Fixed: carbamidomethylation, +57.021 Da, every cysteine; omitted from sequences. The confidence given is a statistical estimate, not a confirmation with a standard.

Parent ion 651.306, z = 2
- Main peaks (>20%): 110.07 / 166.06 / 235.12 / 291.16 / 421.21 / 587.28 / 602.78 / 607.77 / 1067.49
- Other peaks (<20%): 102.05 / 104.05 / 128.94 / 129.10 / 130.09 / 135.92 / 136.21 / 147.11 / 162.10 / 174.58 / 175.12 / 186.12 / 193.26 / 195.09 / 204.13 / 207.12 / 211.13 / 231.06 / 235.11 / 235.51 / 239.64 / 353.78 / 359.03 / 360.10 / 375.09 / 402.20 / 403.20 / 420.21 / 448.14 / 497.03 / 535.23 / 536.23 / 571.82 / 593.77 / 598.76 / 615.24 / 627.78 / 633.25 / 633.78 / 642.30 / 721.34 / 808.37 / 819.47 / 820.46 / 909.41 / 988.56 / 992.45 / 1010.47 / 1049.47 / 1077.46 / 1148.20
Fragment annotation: y1 +R at 175.12, y5 at 721.34, y6 +S at 808.37, y7 +T at 909.41, y8 +T at 1010.47, y9 +G at 1067.49, y10++ +H at 602.78, b2 +PH at 235.12, y8-H2O at 992.45, y9-H2O at 1049.47, y10-H2O++ at 593.77, a2 at 207.12, precursor-H2O++ at 642.30, imm H at 110.07
Candidate: PHGTTSSICWR
Certainty: high
Mods: only the fixed ones; Calculated mass: 1300.5983 Da; Explained intensity: 38%; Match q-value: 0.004; Source protein: lysozyme (LOC116290951, A0A6P8HMR8); Location: 95-105; Measured neutral mass: 1300.597 Da

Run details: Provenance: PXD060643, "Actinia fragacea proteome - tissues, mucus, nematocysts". Organism of origin: Actinia fragacea. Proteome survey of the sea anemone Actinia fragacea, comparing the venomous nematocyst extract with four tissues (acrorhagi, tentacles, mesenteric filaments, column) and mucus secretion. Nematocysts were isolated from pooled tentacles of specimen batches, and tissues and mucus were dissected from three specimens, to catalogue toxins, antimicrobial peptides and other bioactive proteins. Proteolysis was carried out with trypsin. The spectra were recorded on Q Exactive HF.